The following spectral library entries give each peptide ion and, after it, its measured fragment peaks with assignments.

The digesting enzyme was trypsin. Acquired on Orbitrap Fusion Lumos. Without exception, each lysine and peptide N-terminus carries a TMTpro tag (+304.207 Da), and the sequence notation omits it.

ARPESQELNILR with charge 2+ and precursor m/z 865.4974
175.118;15 y1
226.822;56
230.170;4
263.145;2
271.177;5 y2-NH3
388.287;3
403.717;3
424.178;3
459.727;4
490.330;5
515.327;5 y4
532.352;6 b2
608.337;5 b8++
628.412;13 y5
665.357;49 b9++
707.906;3
721.898;18 b10++
745.381;5
758.446;7 b4
833.447;14
835.480;11
844.484;13
856.492;13 precursor-H2O++
856.985;100 precursor-NH3++
972.545;9 y8
1053.698;3
1102.583;7 b7
1156.014;4
1198.641;21 y10
1329.701;9 b9
1414.799;8
1514.838;4
1527.877;10 a11
1551.829;4
1553.828;7
1555.870;9 b11
1557.841;14
1572.874;4
1573.876;9
Confidence in the match: confident

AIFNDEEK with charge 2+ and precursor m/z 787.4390
226.817;45
226.833;10
230.169;26
262.223;4
292.088;4
305.214;22 intact tag
306.749;4
348.256;13 a1
359.529;4
375.248;4
376.251;53 b1
388.288;8
433.273;7
451.320;33 y1
461.340;8 a2
465.751;4
468.278;12
477.068;5
489.335;30 b2
562.349;4 y2-H2O
575.346;10
580.362;15 y2
606.341;4
608.408;6 a3
636.402;15 b3
674.415;14
709.403;31 y3
747.405;24
750.448;15 b4
764.444;3
778.434;5 precursor-H2O++
778.925;6 precursor-NH3++
824.433;15 y4
865.469;29 b5
938.471;20 y5
994.513;12 b6
1043.509;4
1067.521;4 y6-H2O
1085.544;25 y6
1123.558;17 b7
1141.585;4
1189.594;7
1198.624;17 y7
1269.662;7
1334.681;7
1338.676;5
1344.712;13
1366.186;4
1400.731;6
1401.737;11
1412.744;22
1414.738;28
1416.745;48
1418.752;100
Confidence in the match: confident